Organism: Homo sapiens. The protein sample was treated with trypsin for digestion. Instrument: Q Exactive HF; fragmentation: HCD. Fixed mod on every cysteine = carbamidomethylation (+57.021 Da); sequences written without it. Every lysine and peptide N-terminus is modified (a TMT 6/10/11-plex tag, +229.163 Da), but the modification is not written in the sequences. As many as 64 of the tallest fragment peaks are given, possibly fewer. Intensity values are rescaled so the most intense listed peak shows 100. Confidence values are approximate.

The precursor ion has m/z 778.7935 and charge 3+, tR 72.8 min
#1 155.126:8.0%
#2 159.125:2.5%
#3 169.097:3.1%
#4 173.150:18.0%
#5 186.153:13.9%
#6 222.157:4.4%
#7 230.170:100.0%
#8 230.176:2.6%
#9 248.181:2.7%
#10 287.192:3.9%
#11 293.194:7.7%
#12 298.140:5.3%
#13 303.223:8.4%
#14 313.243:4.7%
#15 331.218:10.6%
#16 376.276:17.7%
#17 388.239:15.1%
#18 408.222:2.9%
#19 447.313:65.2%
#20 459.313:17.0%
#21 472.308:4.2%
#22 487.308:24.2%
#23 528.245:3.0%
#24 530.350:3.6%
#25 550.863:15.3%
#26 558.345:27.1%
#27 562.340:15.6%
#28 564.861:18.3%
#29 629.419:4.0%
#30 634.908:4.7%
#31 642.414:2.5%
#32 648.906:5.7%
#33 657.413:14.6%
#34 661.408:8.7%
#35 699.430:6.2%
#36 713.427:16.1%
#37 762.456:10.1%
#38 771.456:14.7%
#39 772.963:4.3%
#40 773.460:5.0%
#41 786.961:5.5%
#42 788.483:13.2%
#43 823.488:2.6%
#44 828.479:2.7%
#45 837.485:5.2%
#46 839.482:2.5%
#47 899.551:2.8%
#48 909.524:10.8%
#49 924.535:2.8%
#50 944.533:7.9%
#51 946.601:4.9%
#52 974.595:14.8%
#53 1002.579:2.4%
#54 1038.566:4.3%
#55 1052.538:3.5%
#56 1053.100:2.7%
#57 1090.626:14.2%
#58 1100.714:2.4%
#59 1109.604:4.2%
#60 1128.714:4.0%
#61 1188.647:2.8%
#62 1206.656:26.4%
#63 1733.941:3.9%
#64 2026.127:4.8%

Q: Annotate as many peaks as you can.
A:
* 376.28 = y1
* 447.31 = y2
* 562.34 = y3
* 661.41 = y4
* 762.46 = y5
* 909.52 = y6
* 1038.57 = y7
* 1109.60 = y8
* 1206.66 = y9
* 839.48 = y11++
* 924.54 = y13++
* 1002.58 = y15++
* 331.22 = b1
* 388.24 = b2
* 487.31 = b3
* 558.35 = b4
* 657.41 = b5
* 771.46 = b6
* 1128.71 = b7
* 564.86 = b7++
* 648.91 = b9++
* 713.43 = b10++
* 786.96 = b11++
* 837.49 = b12++
* 944.53 = b14++
* 1188.65 = y9-H2O
* 773.46 = y10-H2O++
* 828.48 = b12-H2O++
* 303.22 = a1
* 459.31 = a3
* 530.35 = a4
* 629.42 = a5
* 1100.71 = a7
* 169.10 = int PA
* 298.14 = int PAE
* 472.31 = int NK
* 642.41 = int AVNK
* 230.17 = tag ion

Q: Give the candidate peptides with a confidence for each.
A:
- TGVAVNKPAEFTVDAK (0.99)

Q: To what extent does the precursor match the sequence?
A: Calculated m/z 778.7927 implies an error of +1.0 ppm.

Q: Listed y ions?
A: y1, y2, y3, y4, y5, y6, y7, y8, y9, y11, y13 and y15.

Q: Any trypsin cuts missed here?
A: The peptide contains none.

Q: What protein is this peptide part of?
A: Filamin-A (FLNA, P21333), residues 685 to 700.